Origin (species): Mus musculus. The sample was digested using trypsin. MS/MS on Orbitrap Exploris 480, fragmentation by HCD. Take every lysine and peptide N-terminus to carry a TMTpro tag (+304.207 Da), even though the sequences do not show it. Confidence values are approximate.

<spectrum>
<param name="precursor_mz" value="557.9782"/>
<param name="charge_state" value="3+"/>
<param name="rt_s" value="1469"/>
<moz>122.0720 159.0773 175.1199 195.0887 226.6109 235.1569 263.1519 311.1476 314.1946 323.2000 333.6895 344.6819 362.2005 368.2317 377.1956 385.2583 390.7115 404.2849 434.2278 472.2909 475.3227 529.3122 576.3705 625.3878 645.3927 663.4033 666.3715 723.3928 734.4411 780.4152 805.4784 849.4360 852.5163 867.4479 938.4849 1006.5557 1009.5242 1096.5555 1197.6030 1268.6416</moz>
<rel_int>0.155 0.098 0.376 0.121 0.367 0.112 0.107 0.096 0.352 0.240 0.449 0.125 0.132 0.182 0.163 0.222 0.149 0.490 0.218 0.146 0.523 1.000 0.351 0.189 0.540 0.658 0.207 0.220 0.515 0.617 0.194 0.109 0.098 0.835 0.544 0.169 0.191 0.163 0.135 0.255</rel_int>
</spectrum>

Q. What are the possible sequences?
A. VATSAASGGHGSPLR
Confidence: 99%
Alternative assignments: none in contention

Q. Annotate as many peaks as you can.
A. y5 529.31 | y9 867.45 | b4 663.40 | y8 780.42 | y10 938.48 | b4-H2O 645.39 | b2 475.32 | b5 734.44 | b1 404.28 | y6^2 333.69 | y1 175.12 | b3 576.37 | y14 1268.64 | y3 385.26 | y7 723.39 | y9^2 434.23 | y6 666.37 | b6 805.48 | y11 1009.52 | y3-NH3 368.23 | b9 1006.56 | y12 1096.56 | y8^2 390.71 | y4 472.29 | y13 1197.60 | y7^2 362.20 | int. GH 195.09 | y9-H2O 849.44 | int. SA 159.08

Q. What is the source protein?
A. MAP7 domain-containing protein 2 (Map7d2, A2AG50), residues 304 to 318.